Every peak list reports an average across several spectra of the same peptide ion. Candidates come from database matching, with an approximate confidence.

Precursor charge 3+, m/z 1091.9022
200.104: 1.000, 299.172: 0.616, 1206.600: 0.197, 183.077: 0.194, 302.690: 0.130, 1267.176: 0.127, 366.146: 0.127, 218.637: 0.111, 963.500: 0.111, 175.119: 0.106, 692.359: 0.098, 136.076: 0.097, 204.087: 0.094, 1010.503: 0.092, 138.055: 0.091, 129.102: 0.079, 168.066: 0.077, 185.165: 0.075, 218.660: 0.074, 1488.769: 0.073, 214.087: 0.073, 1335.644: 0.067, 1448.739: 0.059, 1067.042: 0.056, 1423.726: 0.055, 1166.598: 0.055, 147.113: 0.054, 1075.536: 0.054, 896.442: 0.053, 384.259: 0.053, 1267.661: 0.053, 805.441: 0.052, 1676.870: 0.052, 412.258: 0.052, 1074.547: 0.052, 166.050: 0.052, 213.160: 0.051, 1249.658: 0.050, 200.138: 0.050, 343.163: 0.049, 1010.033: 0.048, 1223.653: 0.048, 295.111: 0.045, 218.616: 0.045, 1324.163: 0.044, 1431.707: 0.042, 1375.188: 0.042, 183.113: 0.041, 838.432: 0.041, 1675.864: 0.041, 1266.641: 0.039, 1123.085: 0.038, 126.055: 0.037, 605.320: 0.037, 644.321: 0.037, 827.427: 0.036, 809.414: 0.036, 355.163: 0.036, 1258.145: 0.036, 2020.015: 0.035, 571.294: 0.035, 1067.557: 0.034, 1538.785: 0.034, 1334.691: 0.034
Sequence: AQVINTNSLSLITQN(deam)NINKN(deam)QSALSTSIER
Confidence in the match: 0.90
Not ruled out: AQVINTNSLSLITQNN(deam)INKN(deam)QSALSTSIER 0.05
Mods: deamidation on N15 and deamidation on N20 | Chemical formula: C136H233N41O52 | Matched intensity: 64% | Cleavages seen: 17 of 29 | Residues the ladder does not order: A1-Q2, N5-T6, L9-L11, T13-N15, N16-I17, N20-Q21, S22-A23, T26-E29
Peak annotations (top candidate):
200.104: 1.000 b2, 299.172: 0.616 b3, 1206.600: 0.197 y11, 183.077: 0.194 b2-NH3, 302.690: 0.130 ?, 1267.176: 0.127 y23^2, 366.146: 0.127 ?, 218.637: 0.111 ?, 963.500: 0.111 y9, 175.119: 0.106 y1, 692.359: 0.098 y6, 136.076: 0.097 ?, 204.087: 0.094 ?, 1010.503: 0.092 y18^2, 138.055: 0.091 ?, 129.102: 0.079 ?, 168.066: 0.077 ?, 185.165: 0.075 internal VI-CO, 218.660: 0.074 ?, 1488.769: 0.073 ?, 214.087: 0.073 ?, 1335.644: 0.067 ?, 1448.739: 0.059 y13, 1067.042: 0.056 y19^2, 1423.726: 0.055 ?, 1166.598: 0.055 ?, 147.113: 0.054 ?, 1075.536: 0.054 y10-NH3+i, 896.442: 0.053 ?, 384.259: 0.053 a4, 1267.661: 0.053 y23^2+i, 805.441: 0.052 y7, 1676.870: 0.052 y15+i, 412.258: 0.052 b4, 1074.547: 0.052 y10-NH3, 166.050: 0.052 ?, 213.160: 0.051 internal VI, 1249.658: 0.050 ?, 200.138: 0.050 ?, 343.163: 0.049 internal N(deam)NI, 1010.033: 0.048 ?, 1223.653: 0.048 y22^2, 295.111: 0.045 ?, 218.616: 0.045 ?, 1324.163: 0.044 y24^2, 1431.707: 0.042 y26^2, 1375.188: 0.042 ?, 183.113: 0.041 ?, 838.432: 0.041 y15^2, 1675.864: 0.041 y15, 1266.641: 0.039 ?, 1123.085: 0.038 ?, 126.055: 0.037 ?, 605.320: 0.037 y5, 644.321: 0.037 ?, 827.427: 0.036 ?, 809.414: 0.036 ?, 355.163: 0.036 ?, 1258.145: 0.036 y23-H2O^2, 2020.015: 0.035 y18, 571.294: 0.035 ?, 1067.557: 0.034 y19^2+i, 1538.785: 0.034 ?, 1334.691: 0.034 y12

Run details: Taxon: Escherichia coli. Peptides were fragmented with HCD.